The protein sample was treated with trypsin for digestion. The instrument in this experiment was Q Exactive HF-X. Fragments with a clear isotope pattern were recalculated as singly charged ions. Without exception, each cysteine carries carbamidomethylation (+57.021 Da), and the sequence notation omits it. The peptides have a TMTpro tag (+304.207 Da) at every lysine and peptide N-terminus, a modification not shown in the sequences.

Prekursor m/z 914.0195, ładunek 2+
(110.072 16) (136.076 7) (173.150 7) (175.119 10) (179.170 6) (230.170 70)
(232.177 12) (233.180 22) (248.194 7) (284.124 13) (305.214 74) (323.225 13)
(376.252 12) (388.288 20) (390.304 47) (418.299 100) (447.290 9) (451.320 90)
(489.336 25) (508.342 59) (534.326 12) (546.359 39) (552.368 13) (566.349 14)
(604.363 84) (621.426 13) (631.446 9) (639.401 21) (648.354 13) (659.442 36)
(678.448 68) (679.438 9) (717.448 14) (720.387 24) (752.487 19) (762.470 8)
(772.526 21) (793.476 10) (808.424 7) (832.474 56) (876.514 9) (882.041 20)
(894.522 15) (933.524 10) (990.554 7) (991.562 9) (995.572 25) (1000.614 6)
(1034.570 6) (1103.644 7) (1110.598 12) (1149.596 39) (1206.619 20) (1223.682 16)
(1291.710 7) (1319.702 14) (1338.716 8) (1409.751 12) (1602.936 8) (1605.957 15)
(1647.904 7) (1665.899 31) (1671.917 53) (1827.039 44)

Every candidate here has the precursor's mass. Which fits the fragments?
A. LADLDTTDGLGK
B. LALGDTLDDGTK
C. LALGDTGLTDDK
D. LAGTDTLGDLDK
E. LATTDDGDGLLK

A
Compare the matched b and y ions: 21 for A, 8 for B, 7 for C, 8 for D and 5 for E.

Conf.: 99%
Assigned peaks: y1 451.320, y2 508.342, y3 621.426, y4 678.448, y5 793.476, y6 894.522, y7 995.572, y8 1110.598, y9 1223.682, y10 1338.716, y11 1409.751, b1 418.299, b2 489.336, b3 604.363, b4 717.448, b5 832.474, b6 933.524, b7 1034.570, b8 1149.596, b9 1206.619, b10 1319.702, y6-H2O 876.514, a1 390.304, a10 1291.710, precursor 1827.039, tag ion 305.214